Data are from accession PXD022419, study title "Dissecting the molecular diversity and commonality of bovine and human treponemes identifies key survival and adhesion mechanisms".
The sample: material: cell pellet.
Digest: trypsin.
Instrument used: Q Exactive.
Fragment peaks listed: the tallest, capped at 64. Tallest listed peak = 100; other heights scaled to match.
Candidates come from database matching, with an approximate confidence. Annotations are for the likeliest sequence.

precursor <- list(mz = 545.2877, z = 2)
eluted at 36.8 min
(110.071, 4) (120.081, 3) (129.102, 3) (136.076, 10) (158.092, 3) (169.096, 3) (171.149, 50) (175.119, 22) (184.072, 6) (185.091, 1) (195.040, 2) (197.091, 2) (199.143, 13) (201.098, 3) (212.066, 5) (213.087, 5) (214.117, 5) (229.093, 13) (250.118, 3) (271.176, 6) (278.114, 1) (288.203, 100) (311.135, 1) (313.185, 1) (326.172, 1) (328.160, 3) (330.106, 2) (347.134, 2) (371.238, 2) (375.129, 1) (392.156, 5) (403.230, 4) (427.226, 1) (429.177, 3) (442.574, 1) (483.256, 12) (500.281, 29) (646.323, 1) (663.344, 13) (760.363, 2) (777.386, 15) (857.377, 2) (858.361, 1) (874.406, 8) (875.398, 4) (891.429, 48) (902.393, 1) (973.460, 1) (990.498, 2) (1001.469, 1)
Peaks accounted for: 288.203 = y_2 | 171.149 = a_2 | 891.429 = y_7 | 500.281 = y_4 | 175.119 = y_1 | 777.386 = y_6 | 199.143 = b_2 | 663.344 = y_5 | 229.093 = internal NN | 483.256 = y_4-NH3 | 136.076 = imm Y | 874.406 = y_7-NH3 | 271.176 = y_2-NH3 | 214.117 = internal VN | 213.087 = internal PD | 392.156 = internal NNY | 403.230 = y_3 | 158.092 = y_1-NH3 | 250.118 = internal NY-CO | 201.098 = internal NN-CO | 328.160 = internal VNN | 990.498 = y_8 | 760.363 = y_6-NH3 | 313.185 = b_3 | 326.172 = internal PDI | 646.323 = y_5-NH3 | 185.091 = internal PD-CO | 278.114 = internal NY | 427.226 = b_4
Best hit: VVNNYPDIR, probability 99%
PTMs: none
Neutral mass: 1088.561 Da